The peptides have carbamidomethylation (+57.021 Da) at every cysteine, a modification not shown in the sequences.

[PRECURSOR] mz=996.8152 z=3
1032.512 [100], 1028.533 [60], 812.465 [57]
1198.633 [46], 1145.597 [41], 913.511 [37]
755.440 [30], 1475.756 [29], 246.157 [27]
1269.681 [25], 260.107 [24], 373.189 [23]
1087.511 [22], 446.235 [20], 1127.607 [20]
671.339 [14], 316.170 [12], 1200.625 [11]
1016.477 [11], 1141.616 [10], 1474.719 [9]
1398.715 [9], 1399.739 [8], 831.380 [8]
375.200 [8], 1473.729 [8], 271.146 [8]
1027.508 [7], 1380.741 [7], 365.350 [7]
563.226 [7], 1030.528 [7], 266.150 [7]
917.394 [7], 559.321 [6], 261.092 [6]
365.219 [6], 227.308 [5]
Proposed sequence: AIMAGDAETGVAIMQMEAGLDTGPVLAEAR
Confidence in the match: highly likely
Other possibilities: none close
Modifications: none; Calculated monoisotopic mass: 2987.4402 Da; Matched intensity: 60%; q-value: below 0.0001; Order taken from the database: A1-M3, A4-G10, I13-M16, P24-V25, A29-R30
Identified fragments: 246.16 y2, 260.11 MQ internal, 261.09 ME internal, 316.17 b3, 373.19 IMQ internal, 375.20 y3, 446.24 y4, 559.32 y5, 755.44 y7, 812.47 y8, 913.51 y9, 917.39 b10, 1016.48 b11, 1027.51 y20-H2O++, 1028.53 y10, 1087.51 b12, 1141.62 y11, 1198.63 y12, 1269.68 y13, 1398.72 y14

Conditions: The sample was obtained from Paracoccus denitrificans PD1222. Sample details: strain: PD1222; material: cells; time: mid-exponential phase; extract: SDS lysate, tryptic peptides (SP3). Digestion protease: trypsin. Run on Q Exactive.